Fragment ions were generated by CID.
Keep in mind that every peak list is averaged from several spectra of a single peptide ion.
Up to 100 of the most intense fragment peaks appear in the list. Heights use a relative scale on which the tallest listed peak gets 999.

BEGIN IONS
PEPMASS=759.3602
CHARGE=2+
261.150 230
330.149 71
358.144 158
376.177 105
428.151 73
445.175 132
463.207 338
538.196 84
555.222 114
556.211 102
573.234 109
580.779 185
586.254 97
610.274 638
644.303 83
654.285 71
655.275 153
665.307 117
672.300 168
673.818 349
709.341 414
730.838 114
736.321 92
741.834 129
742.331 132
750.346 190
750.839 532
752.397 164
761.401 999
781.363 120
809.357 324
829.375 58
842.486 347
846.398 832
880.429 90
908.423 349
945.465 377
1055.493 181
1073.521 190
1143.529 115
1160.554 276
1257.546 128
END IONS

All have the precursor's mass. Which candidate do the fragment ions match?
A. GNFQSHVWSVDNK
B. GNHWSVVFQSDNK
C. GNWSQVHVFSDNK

C. Tally of matched b and y ions: 5 for A, 7 for B and 20 for C.

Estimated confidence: very high
Peaks accounted for:
  261.150 y2
  376.177 y3
  463.207 y4
  610.274 y5
  709.341 y6
  846.398 y7
  945.465 y8
  1073.521 y9
  1160.554 y10
  580.779 y10^2
  673.818 y11^2
  730.838 y12^2
  358.144 b3
  445.175 b4
  573.234 b5
  672.300 b6
  809.357 b7
  908.423 b8
  1055.493 b9
  1257.546 b11
  829.375 y7-17
  1143.529 y10-17
  665.307 y11-17^2
  428.151 b4-17
  555.222 b5-18
  556.211 b5-17
  654.285 b6-18
  655.275 b6-17
  330.149 a3
  644.303 a6
  781.363 a7
  880.429 a8
  750.346 p-18^2
  750.839 p-17^2